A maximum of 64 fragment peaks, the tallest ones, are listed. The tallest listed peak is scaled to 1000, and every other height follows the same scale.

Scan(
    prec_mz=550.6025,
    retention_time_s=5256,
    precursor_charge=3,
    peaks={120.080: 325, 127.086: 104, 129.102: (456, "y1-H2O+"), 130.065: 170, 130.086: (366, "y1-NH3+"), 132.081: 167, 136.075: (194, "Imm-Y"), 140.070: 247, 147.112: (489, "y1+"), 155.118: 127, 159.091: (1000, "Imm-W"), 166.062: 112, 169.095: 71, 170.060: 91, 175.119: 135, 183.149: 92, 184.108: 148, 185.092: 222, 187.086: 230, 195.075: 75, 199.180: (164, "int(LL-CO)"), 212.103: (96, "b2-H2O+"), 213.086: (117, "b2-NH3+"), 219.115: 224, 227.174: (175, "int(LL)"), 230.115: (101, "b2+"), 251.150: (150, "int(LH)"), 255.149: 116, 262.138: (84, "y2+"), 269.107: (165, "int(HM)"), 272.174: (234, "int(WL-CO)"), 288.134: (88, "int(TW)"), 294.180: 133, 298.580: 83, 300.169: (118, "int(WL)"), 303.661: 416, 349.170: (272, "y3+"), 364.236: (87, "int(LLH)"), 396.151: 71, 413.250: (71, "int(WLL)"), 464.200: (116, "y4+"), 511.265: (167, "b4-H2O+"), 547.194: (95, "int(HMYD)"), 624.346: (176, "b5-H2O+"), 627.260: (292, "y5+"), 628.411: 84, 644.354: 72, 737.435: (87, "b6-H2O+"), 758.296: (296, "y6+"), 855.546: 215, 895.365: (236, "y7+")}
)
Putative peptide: QTWLLLHMYDSDK (confidence 0.99)
PTMs: none; Elemental formula: C75H112N18O22S; Monoisotopic mass: 1648.7919 Da; Mass error: -3.8 ppm; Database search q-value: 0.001; Source protein: Protein cholesin (CHLSN, Q9BRJ6); Residues the ladder does not order: Q1-T2, W3-L6

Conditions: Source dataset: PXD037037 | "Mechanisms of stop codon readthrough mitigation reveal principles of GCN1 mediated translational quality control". Species in the dataset: Caenorhabditis elegans and Homo sapiens. Proteins were digested with trypsin. Fragmentation was carried out by HCD, with Q Exactive HF as the instrument.